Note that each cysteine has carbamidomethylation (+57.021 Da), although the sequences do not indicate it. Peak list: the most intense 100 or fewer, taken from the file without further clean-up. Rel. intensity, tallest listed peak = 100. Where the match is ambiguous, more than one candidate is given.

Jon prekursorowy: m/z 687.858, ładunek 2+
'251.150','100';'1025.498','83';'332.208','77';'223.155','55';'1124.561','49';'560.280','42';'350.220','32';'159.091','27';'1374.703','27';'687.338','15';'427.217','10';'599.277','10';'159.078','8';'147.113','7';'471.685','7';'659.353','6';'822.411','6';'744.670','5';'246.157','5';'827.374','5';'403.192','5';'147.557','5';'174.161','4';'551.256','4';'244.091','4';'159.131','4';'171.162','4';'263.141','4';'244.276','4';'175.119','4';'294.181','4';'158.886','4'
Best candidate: HLVPTIDYSAMK [likely, 75%]
Neutral mass: 1373.701 Da
Ions assigned: [(251.150, "b2+"), (1025.498, "y9+"), (332.208, "b3-H2O+"), (223.155, "a2+"), (1124.561, "y10+"), (350.220, "b3+"), (1374.703, "parent+"), (427.217, "int. PTID"), (599.277, "y5+"), (159.078, "int. SA"), (147.113, "y1+")]

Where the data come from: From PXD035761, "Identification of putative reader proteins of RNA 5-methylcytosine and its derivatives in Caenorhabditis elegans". The sample analysed here came from Caenorhabditis elegans. Protease: trypsin. Instrument for these spectra: Q Exactive. Note that fragments of known charge are reported as if singly charged.